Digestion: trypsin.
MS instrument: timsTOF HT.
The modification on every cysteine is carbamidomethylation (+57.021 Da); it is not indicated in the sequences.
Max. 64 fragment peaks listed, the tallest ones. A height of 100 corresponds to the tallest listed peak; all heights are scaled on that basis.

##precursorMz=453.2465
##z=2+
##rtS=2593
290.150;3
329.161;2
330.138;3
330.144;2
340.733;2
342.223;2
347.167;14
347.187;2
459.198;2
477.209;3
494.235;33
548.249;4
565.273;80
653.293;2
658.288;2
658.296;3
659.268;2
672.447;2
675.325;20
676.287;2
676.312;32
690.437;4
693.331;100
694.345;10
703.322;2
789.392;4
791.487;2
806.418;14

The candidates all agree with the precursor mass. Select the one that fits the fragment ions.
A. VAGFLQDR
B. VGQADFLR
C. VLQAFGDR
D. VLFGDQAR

The answer is VLQAFGDR, option C. Per candidate, the matched b and y ions number 2 for A, 1 for B, 6 for C and 3 for D.

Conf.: 0.99
Fragment matches:
290.150  y2
330.138  y3-NH3
347.167  y3
477.209  y4-NH3
494.235  y4
548.249  y5-NH3
565.273  y5
675.325  y6-H2O
693.331  y6
789.392  y7-NH3
806.418  y7